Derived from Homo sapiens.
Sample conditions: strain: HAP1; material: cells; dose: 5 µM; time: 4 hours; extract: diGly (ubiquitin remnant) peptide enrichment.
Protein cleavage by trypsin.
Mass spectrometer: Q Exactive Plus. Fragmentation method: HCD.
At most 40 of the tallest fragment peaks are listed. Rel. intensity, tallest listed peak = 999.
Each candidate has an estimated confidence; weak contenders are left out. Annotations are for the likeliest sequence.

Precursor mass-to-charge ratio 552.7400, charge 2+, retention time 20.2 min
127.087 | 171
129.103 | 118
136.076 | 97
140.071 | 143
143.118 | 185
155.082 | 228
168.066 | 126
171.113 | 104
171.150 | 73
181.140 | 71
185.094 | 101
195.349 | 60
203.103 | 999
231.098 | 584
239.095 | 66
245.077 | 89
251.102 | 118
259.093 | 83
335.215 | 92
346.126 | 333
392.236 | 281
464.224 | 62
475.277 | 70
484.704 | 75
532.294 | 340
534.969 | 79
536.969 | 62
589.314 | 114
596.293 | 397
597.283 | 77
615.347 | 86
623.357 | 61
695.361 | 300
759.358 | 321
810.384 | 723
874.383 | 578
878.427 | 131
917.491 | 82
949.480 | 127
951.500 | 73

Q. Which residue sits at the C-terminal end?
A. That is arginine (R).

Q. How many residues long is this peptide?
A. Peptide length = 10 residues.

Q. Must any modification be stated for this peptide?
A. Yes. Modification(s): oxidation on M6 and a heavy SILAC label on R10.

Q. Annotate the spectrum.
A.
m/z 181.140: y1
m/z 335.215: y3
m/z 392.236: y4
m/z 596.293: y6
m/z 759.358: y7
m/z 874.383: y8
m/z 231.098: b2
m/z 346.126: b3
m/z 532.294: y6-CH4SO
m/z 695.361: y7-CH4SO
m/z 810.384: y8-CH4SO
m/z 203.103: a2
m/z 127.087: int(GP-CO)
m/z 155.082: int(GP)
m/z 245.077: int(ED)
m/z 136.076: imm Y

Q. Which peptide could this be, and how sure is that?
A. TEDYGM[Oxidation]GPGR[Label:13C(6)] - 0.99

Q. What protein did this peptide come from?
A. Mediator of RNA polymerase II transcription subunit 12 (MED12, Q93074), residues 1799 to 1808.

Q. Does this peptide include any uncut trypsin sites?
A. It has none.

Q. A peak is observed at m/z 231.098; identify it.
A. For m/z 231.098, the assignment is b2: the first 2 residues (TE), charge 1+.